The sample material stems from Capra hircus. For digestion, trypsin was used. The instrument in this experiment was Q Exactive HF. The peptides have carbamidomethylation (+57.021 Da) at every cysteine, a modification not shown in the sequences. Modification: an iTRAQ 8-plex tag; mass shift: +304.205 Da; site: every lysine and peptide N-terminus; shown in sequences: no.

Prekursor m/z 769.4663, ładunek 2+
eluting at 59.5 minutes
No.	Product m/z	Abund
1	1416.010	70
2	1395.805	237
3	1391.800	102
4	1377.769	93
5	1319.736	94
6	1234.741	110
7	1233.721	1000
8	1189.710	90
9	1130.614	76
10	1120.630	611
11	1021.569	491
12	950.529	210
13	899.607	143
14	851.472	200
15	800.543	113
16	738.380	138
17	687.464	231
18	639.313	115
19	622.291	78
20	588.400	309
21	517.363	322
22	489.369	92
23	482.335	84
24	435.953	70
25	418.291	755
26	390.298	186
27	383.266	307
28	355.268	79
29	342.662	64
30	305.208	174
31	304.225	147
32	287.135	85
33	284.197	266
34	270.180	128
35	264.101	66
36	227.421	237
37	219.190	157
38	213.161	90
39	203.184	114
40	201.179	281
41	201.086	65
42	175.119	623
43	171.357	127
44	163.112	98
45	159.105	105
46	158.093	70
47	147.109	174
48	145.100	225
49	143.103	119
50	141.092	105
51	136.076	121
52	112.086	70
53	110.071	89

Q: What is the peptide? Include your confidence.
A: LVAVLVYTAER, 99%

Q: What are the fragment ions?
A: 418.291 [b1], 175.119 [y1], 1120.630 [y10], 1021.569 [y9], 517.363 [b2], 588.400 [b3], 383.266 [VAVL internal], 284.197 [AVL internal], 687.464 [b4], 950.529 [y8], 851.472 [y7], 390.298 [a1], 899.607 [b6], 738.380 [y6], 270.180 [VAV internal], 136.076 [immonium Y], 639.313 [y5], 800.543 [b5], 489.369 [a2], 287.135 [y2-NH3], 622.291 [y5-NH3], 158.093 [y1-NH3], 112.086 [immonium R-NH3], 201.086 [AE internal]

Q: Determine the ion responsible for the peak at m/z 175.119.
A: That peak, m/z 175.119, is y1: the last residue (R), charge 1+.

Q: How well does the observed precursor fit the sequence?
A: m/z (calc) = 769.4664; error = -0.1 ppm.